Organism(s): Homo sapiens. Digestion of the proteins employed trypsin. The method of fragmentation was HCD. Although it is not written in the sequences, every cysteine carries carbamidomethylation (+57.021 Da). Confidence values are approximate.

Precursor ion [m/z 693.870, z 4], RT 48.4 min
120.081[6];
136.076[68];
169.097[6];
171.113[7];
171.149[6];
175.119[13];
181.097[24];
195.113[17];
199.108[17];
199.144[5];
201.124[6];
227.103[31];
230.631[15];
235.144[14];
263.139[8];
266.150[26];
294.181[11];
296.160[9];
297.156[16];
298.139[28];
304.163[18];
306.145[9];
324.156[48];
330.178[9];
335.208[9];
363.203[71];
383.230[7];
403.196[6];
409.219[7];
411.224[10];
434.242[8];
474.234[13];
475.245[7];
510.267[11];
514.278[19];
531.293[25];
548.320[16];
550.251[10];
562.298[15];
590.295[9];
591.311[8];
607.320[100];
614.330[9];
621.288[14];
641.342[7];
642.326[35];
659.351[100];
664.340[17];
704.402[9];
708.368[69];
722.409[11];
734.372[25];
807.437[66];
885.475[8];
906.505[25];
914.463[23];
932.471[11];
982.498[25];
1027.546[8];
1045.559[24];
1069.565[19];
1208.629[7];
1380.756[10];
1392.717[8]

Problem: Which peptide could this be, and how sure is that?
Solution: PPPAPAQPPEPEALPTIYVVTPTYAR
ID confidence: 0.99

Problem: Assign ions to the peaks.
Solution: 659.35 [b7]; 607.32 [y5]; 363.20 [b4]; 708.37 [y6]; 136.08 [immonium Y]; 807.44 [y7]; 324.16 [int PPE]; 642.33 [b7-NH3]; 227.10 [int PE]; 298.14 [int PEA]; 266.15 [int PPA]; 906.51 [y8]; 982.50 [b10]; 531.29 [b6]; 181.10 [int PT-H2O]; 1069.57 [y9]; 304.16 [y5 2+]; 195.11 [b2]; 199.11 [int PT]; 297.16 [int PAQ]; 562.30 [int PPAPAQ]; 621.29 [int PPEPEA]; 235.14 [int YV-CO]; 175.12 [y1]; 510.27 [y4]; 411.22 [int PEAL]; 1380.76 [y12]; 550.25 [int PPEPE]; 335.21 [a4]; 590.30 [y5-NH3]; 306.15 [int PPE-H2O]; 1392.72 [b14]; 434.24 [int PPAPA]; 263.14 [int YV]; 409.22 [y3]; 383.23 [int ALPT]; 171.11 [int PT-CO]; 641.34 [b7-H2O]; 169.10 [int PA]; 201.12 [int VT]; 171.15 [int VV-CO]; 199.14 [int VV]

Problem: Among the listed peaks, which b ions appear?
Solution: b2, b4, b6, b7, b10 and b14.

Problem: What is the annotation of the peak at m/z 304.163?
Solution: The signal at m/z 304.163 is annotated y5 2+: the last 5 residues (PTYAR), charge 2+.

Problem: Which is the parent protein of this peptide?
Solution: Galactosylgalactosylxylosylprotein 3-beta-glucuronosyltransferase 3 (B3GAT3, O94766), residues 61 to 86.